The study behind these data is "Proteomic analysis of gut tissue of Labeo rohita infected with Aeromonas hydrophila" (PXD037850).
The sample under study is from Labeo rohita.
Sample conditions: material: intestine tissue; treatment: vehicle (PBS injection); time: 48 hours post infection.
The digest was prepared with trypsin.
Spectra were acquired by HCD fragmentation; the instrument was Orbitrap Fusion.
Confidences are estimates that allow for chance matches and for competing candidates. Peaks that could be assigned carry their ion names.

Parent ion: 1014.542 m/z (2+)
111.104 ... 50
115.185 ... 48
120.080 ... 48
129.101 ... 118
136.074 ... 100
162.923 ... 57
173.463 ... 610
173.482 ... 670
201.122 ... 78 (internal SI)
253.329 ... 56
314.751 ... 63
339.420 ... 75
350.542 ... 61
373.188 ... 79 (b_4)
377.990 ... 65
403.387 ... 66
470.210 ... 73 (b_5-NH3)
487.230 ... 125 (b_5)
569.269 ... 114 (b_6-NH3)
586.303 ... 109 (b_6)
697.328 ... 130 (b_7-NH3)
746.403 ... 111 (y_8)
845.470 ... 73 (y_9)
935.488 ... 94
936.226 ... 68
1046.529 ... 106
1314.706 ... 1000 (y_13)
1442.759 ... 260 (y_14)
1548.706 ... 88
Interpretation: VAMANVQPQMLVAGATSIAR (90%)
PTMs: none; Calculated monoisotopic mass: 2027.0656 Da; Bond coverage: 6 of 19; Neutral mass: 2027.069 Da